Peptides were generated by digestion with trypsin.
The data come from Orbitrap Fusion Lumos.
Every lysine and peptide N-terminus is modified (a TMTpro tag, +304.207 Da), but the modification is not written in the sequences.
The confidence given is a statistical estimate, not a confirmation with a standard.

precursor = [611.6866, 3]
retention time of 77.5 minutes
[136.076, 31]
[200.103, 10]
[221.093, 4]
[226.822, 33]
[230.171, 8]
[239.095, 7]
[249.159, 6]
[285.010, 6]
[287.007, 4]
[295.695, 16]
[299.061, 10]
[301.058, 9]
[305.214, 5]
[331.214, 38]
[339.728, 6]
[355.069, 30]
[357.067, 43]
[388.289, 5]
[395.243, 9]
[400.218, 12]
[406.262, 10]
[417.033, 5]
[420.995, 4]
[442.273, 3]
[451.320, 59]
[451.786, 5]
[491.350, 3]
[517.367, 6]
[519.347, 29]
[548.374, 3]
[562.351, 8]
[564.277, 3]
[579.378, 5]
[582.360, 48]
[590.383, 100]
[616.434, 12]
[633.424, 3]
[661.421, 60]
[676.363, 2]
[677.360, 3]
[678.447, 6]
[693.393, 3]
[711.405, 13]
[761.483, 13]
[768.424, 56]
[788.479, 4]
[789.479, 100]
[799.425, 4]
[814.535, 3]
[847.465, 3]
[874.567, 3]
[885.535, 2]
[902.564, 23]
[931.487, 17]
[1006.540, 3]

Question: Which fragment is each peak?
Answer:
ion	m/z
b3	590.38
b5	789.48
b4	661.42
y1	451.32
y4	768.42
y2	582.36
imm Y	136.08
b2	519.35
b6	902.56
y5	931.49
y3	711.41
a5	761.48
b1	406.26
int AQ	200.10
tag ion	305.21
int YG	221.09
y3-H2O	693.39
a2	491.35
a4	633.42
a6	874.57
b6-NH3	885.54

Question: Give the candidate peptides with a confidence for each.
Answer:
* TLAAQLYGEMK, 99%

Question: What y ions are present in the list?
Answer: y1, y2, y3, y4 and y5.